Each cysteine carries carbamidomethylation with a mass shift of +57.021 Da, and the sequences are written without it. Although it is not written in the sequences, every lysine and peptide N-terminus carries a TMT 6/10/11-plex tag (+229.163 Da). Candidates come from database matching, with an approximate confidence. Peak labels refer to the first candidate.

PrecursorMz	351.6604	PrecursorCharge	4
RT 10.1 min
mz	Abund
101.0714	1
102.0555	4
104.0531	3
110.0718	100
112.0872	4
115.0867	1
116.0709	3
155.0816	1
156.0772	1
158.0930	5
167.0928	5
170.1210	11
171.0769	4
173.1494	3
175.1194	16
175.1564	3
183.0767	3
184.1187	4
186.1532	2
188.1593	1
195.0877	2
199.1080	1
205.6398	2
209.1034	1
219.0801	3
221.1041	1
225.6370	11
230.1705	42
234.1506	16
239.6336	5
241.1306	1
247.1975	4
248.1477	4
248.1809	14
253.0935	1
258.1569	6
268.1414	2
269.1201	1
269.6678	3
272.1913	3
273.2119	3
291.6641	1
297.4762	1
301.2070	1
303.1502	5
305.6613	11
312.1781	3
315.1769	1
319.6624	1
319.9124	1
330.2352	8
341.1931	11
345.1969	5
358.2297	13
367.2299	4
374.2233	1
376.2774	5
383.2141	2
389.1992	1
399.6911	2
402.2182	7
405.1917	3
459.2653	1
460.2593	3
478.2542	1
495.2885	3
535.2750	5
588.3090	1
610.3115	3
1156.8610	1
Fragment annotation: 175.1194 = y1, 358.2297 = b1, 495.2885 = b2, 248.1477 = b2++, 610.3115 = b3, 305.6613 = b3++, 158.0930 = y1-NH3, 389.1992 = y3-CH4SO, 239.6336 = b2-NH3++, 330.2352 = a1, 167.0928 = int GH-CO, 195.0877 = int GH, 253.0935 = int HD, 101.0714 = immonium Q, 104.0531 = immonium M, 110.0718 = immonium H, 112.0872 = immonium R-NH3, 230.1705 = intact tag
Likeliest peptide: QHDM[+15.9949]GHM[+15.9949]MR, very low, 35%; alternatively QHDMGHM[+15.9949]M[+15.9949]R, very low, 35%; alternatively QHDM[+15.9949]GHMM[+15.9949]R, very low, 25%
These differ only in where the modification sits.

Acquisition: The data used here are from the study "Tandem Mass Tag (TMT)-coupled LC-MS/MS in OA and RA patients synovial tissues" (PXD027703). The sample is from Homo sapiens. Conditions of this sample: run type: fraction series; material: synovial tissue; mixed groups: rheumatoid arthritis pools and osteoarthritis pools; extract: high pH reversed-phase peptide fraction. The protein sample was treated with trypsin for digestion. MS instrument: Q Exactive | fragmentation: HCD.